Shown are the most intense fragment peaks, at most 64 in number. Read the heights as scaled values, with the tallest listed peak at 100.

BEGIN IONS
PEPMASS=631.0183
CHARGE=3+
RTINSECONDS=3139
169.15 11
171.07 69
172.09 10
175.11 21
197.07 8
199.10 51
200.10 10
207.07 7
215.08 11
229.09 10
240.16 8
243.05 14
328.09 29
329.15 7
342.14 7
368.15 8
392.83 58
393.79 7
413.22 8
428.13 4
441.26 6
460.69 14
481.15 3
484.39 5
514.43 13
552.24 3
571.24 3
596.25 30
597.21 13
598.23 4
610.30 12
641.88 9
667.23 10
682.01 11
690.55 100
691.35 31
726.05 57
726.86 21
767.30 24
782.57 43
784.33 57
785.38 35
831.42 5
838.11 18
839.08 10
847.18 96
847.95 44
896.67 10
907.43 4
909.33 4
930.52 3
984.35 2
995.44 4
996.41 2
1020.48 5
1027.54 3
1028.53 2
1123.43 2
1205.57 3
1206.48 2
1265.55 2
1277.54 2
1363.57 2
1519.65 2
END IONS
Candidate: VVEIAPAAQLDPQLRDR
P(correct): 0.99
PTMs: none; Molecular formula: C82H139N25O26; Mass error: +0.4 ppm; Matched intensity: 66%; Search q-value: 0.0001; From protein: Pyruvate carboxylase (LOC108715122, A0A1L8GCZ4); Position in protein: 274-290; Measured neutral mass: 1890.033 Da
Identified fragments: 175.11 -> y1 | 784.33 -> y6 | 392.83 -> y6++ | 571.24 -> y9++ | 641.88 -> y11++ | 690.55 -> y12++ | 460.69 -> y12+++ | 726.05 -> y13++ | 782.57 -> y14++ | 847.18 -> y15++ | 896.67 -> y16++ | 199.10 -> b2 | 328.09 -> b3 | 441.26 -> b4 | 667.23 -> b13++ | 767.30 -> y6-NH3 | 995.44 -> y8-NH3 | 838.11 -> y15-H2O++ | 171.07 -> a2 | 413.22 -> a4 | 785.38 -> y6 13C | 996.41 -> y8-NH3 13C

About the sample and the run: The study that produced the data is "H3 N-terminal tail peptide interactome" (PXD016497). Sample species: Xenopus laevis. The sample: material: egg extract; extract: biotinylated H3.3 N-terminal tail peptide pull-down, streptavidin beads. Peptides were generated by digestion with trypsin. MS instrument: Orbitrap Fusion | fragmentation: HCD. Fragment m/z values are accurate only to about 0.5.